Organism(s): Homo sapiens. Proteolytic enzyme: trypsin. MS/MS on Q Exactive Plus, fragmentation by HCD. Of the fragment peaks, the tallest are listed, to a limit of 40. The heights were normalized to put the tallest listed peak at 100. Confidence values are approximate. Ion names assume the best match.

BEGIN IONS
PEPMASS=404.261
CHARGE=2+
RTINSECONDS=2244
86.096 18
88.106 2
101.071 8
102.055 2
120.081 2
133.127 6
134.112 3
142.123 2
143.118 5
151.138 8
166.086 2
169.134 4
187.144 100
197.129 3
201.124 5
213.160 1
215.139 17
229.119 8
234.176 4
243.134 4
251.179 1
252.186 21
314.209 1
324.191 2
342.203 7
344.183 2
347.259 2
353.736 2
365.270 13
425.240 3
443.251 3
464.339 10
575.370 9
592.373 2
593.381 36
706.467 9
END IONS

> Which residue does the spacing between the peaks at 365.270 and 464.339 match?
The peaks are 99.069 apart, matching valine (V) with residue mass 99.068.

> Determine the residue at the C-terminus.
K (lysine).

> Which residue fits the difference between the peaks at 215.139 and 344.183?
It works out to 129.044, which fits glutamate (E) (residue mass 129.043).

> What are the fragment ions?
86.096  immonium L/I
102.055  immonium E
133.127  y1-H2O
134.112  y1-NH3
151.138  y1
187.144  a2
197.129  b2-H2O
201.124  int(EV-CO)
213.160  int(VL)
215.139  b2
229.119  int(EV)
234.176  y2-H2O
243.134  int(LE)
252.186  y2
314.209  int(VLT)
324.191  int(LEV-H2O)
342.203  int(LEV)
344.183  b3
347.259  y3-H2O
353.736  y6²⁺
365.270  y3
425.240  b4-H2O
443.251  b4
464.339  y4
575.370  y5-H2O
593.381  y5
706.467  y6

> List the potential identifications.
TLEVLTK[Label:2H(4)]
ID confidence: confident

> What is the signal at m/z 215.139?
The peak at m/z 215.139 is b2: the first 2 residues (TL), charge 1+.

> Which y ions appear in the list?
y1, y2, y3, y4, y5 and y6.

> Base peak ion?
m/z: 187.144 | Ion: a2 | Description: the first 2 residues (TL), charge 1+, minus CO